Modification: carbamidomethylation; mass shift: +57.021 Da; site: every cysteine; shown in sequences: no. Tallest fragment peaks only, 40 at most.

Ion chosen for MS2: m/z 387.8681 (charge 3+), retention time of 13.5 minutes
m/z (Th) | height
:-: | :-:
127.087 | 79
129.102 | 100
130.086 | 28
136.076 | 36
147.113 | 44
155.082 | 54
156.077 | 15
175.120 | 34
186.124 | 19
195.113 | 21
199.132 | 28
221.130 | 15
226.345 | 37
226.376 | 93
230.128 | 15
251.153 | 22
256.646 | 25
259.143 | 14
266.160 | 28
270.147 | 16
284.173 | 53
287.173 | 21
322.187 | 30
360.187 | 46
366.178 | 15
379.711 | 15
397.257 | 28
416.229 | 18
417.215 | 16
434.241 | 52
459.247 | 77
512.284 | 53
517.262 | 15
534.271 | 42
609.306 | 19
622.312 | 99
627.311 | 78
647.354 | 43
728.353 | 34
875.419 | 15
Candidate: KGTFTDDLHK, probability 0.99
Modifications: none; Chemical formula: C51H80N14O17; Calculated mass: 1160.5826 Da; Intensity explained: 47%; Bonds covered: 8 of 9; Order not shown by the fragments: K1-G2
Labelled peaks: 129.102: y1-H2O, 130.086: y1-NH3, 147.113: y1, 186.124: b2, 199.132: y3²⁺, 256.646: y4²⁺, 259.143: b5-H2O²⁺, 266.160: y2-H2O, 270.147: b3-NH3, 284.173: y2, 287.173: b3, 366.178: int DLH, 397.257: y3, 416.229: b4-H2O, 417.215: b4-NH3, 434.241: b4, 512.284: y4, 609.306: y5-H2O, 627.311: y5, 728.353: y6, 875.419: y7

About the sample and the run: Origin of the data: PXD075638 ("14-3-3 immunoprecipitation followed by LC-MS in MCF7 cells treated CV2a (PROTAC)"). Taxon: Homo sapiens. The study tests whether a molecular glue-based PROTAC (CV2a), linking a 14-3-3/ERα stabilizer to a VHL ligand, stabilizes the 14-3-3/ERα complex in cells. MCF7 cells were treated with vehicle (DMSO) or 10 µM CV2a for 6 or 24 h, and endogenous 14-3-3 was immunoprecipitated and its interactors were profiled by label-free LC-MS/MS. Proteolysis was carried out with trypsin. Precursors were fragmented using HCD; instrument: Orbitrap Exploris 480.